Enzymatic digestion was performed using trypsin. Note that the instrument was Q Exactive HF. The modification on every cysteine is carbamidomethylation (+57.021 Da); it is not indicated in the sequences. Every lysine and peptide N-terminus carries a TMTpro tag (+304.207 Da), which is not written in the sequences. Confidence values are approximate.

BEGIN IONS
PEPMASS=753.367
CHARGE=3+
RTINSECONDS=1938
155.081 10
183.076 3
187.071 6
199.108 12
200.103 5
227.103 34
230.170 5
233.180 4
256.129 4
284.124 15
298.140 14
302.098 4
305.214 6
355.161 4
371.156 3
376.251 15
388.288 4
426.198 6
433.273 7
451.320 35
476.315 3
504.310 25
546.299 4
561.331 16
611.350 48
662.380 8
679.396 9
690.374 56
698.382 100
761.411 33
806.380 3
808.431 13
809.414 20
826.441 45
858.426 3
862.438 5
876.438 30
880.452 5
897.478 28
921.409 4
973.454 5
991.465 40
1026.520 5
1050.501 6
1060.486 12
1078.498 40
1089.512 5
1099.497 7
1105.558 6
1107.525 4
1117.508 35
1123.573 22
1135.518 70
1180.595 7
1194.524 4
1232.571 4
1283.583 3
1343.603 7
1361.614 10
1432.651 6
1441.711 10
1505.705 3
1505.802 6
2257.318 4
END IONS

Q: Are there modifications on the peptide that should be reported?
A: No, there is none to report.

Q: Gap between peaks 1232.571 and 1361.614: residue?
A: Observed difference: 129.043. Matching residue: glutamate (E). Residue mass: 129.043.

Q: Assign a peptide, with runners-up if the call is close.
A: {"AGAGEADDSGPEAQSCK": "99%"}

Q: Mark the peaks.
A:
int. GP 155.081
int. GE 187.071
int. PE-CO 199.108
int. AQ 200.103
int. PE 227.103
int. GPE 284.124
int. PEA 298.140
int. ADD 302.098
cleaved tag 305.214
int. GPEA 355.161
int. SGPE 371.156
b1 376.251
int. PEAQ 426.198
b2 433.273
y1 451.320
a3 476.315
b3 504.310
b4 561.331
y2 611.350
a5 662.380
b5 690.374
y3 698.382
b6 761.411
y4-H2O 808.431
y4-NH3 809.414
y4 826.441
b7-H2O 858.426
b7 876.438
y5-NH3 880.452
y5 897.478
b8-H2O 973.454
b8 991.465
y6 1026.520
a9 1050.501
b9-H2O 1060.486
b9 1078.498
y7-H2O 1105.558
a10 1107.525
b10-H2O 1117.508
y7 1123.573
b10 1135.518
y8 1180.595
b11 1232.571
b12-H2O 1343.603
b12 1361.614
b13 1432.651

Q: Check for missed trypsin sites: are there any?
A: No, none.

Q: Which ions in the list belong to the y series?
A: y1, y2, y3, y4, y5, y6, y7 and y8.

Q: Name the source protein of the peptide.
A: Rho guanine nucleotide exchange factor 4 (Arhgef4, D3ZKB4), residues 1326 to 1342; the same sequence is also encoded elsewhere (other genes: 1).

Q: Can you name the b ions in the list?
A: b1, b2, b3, b4, b5, b6, b7, b8, b9, b10, b11, b12 and b13.